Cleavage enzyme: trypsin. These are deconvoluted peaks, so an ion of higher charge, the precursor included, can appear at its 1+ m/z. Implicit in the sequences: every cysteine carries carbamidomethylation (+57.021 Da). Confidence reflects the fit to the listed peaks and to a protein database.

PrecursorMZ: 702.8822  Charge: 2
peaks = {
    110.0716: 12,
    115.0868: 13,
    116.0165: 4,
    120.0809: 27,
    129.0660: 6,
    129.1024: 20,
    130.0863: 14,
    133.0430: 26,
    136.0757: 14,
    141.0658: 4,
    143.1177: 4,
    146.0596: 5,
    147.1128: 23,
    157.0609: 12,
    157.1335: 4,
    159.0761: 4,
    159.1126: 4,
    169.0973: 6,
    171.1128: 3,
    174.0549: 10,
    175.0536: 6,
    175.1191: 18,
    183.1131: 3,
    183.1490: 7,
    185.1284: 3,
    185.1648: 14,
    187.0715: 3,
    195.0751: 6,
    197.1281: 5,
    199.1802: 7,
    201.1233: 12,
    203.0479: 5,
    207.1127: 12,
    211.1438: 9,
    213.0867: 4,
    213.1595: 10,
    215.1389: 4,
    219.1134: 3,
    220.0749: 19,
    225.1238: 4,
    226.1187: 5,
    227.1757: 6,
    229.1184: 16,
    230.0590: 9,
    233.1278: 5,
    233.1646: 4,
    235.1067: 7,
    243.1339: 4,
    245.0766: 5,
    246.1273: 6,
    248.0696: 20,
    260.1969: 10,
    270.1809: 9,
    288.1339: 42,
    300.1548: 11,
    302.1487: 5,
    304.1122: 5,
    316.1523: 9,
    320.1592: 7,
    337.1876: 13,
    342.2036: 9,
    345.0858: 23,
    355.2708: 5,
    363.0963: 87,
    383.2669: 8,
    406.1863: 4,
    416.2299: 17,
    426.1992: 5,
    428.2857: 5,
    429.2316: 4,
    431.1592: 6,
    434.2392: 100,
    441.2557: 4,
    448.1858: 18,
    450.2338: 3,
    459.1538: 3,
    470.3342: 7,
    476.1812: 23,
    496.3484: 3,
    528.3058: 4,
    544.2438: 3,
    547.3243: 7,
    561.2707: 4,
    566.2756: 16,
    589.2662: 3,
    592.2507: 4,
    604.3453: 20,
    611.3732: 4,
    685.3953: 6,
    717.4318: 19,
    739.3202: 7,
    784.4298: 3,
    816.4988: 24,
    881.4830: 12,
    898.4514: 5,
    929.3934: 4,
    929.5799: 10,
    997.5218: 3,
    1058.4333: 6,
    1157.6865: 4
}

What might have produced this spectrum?
CSDLIVLGLPW[Trp->Kynurenin]K (confidence 90%)

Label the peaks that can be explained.
129.1024 = y1-H2O+, 130.0863 = y1-NH3+, 133.0430 = a1+, 143.1177 = int(LG-CO), 147.1128 = y1+, 171.1128 = int(LG), 183.1490 = int(LP-CO), 185.1648 = int(IV-CO), 199.1802 = int(LI-CO), 201.1233 = int(DL-CO), 211.1438 = int(LP), 213.1595 = int(IV), 220.0749 = a2+, 227.1757 = int(LI), 229.1184 = int(DL), 230.0590 = b2-H2O+, 248.0696 = b2+, 270.1809 = int(VLG), 288.1339 = int(PW[Trp->Kynurenin]), 316.1523 = int(SDL), 320.1592 = y2-NH3+, 337.1876 = y2+, 342.2036 = int(DLI), 345.0858 = b3-H2O+, 363.0963 = b3+, 383.2669 = int(IVLG), 416.2299 = y3-H2O+, 429.2316 = int(SDLI), 434.2392 = y3+, 448.1858 = a4+, 476.1812 = b4+, 547.3243 = y4+, 561.2707 = a5+, 589.2662 = b5+, 604.3453 = y5+, 717.4318 = y6+, 816.4988 = y7+, 929.5799 = y8+, 1157.6865 = y10+

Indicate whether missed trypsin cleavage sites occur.
Zero missed sites.

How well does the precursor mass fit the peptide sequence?
The calculated m/z comes out at 702.8814, for an error of +1.1 ppm.